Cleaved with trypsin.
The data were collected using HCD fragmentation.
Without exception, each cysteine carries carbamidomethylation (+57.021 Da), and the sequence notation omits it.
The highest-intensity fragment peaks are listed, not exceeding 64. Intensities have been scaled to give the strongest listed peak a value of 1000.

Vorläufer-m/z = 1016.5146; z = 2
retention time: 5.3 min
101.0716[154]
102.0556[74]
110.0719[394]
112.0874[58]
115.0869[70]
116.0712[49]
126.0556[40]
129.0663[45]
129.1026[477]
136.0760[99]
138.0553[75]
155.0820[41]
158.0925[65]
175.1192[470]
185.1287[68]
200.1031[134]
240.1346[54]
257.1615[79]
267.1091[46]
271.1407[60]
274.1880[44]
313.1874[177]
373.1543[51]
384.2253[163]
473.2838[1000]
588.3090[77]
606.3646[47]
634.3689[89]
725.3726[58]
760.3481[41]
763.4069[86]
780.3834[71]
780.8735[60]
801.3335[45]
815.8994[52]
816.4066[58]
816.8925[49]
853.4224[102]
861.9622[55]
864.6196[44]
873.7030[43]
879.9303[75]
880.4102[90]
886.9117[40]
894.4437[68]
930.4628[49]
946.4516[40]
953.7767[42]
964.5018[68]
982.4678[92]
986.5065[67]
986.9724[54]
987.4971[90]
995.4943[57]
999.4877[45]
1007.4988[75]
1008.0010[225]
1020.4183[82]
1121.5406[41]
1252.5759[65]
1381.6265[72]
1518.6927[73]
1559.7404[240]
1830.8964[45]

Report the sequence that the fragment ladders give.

Converting the precursor at m/z 1016.5146 (2+) to neutral mass gives 2031.015 Da.

y fragments, read from the C-terminus, starting with one water and one proton (19.018):
y1 175.1192: +156.1014 = R
y2 274.1880: +99.0688 = V
y4 473.2838: +199.0958 = possibly A + Q (order not shown)
y5 588.3090: +115.0252 = D
y6 725.3726: +137.0636 = H
y7 853.4224: +128.0498 = Q
y8 982.4678: +129.0454 = E
Remainder from the last y ion to MH+: 1049.55 = an open gap

b series, read from the N-terminus, starting from a proton (1.007):
b2 185.1287: +184.1214 = possibly A + L/I (order not shown)
b3 313.1874: +128.0587 = Q
b4 384.2253: +71.0379 = A
b6 634.3689: +250.1436 = possibly H + L/I (order not shown)
b7 763.4069: +129.0380 = E
b8 894.4437: +131.0368 = M
b 1559.7404: +665.2967 = an open gap

From b 894.4437, y 982.4678 and the neutral mass: 156.12 = R

Sequence with mass gaps: [184.1214]QA[250.1436]EMREQHD[199.0958]VR.

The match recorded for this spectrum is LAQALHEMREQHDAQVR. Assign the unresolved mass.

Gap 184.1214 -> LA (184.121)
Gap 250.1436 -> LH (250.143)
Gap 199.0958 -> AQ (199.096)
Its calculated mass is 2031.007 Da, and the precursor gives 2031.015.

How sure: near certain
Matched peaks:
| m/z | ion |
|---|---|
| 101.0716 | immonium Q |
| 102.0556 | immonium E |
| 110.0719 | immonium H |
| 112.0874 | immonium R-NH3 |
| 158.0925 | y1-NH3+ |
| 175.1192 | y1+ |
| 185.1287 | b2+ |
| 200.1031 | AQ internal |
| 257.1615 | y2-NH3+ |
| 267.1091 | HE internal |
| 271.1407 | AQA internal |
| 274.1880 | y2+ |
| 313.1874 | b3+ |
| 384.2253 | b4+ |
| 473.2838 | y4+ |
| 588.3090 | y5+ |
| 634.3689 | b6+ |
| 725.3726 | y6+ |
| 763.4069 | b7+ |
| 780.3834 | b13++ |
| 815.8994 | b14++ |
| 816.4066 | b14++ 13C |
| 853.4224 | y7+ |
| 879.9303 | b15++ |
| 894.4437 | b8+ |
| 982.4678 | y8+ |
| 1007.4988 | precursor-H2O++ |
| 1008.0010 | precursor-NH3++ |
| 1121.5406 | y9-NH3+ |
| 1252.5759 | y10-NH3+ |
| 1381.6265 | y11-NH3+ |
| 1518.6927 | y12-NH3+ |
| 1559.7404 | b13+ |
| 1830.8964 | y15-NH3+ |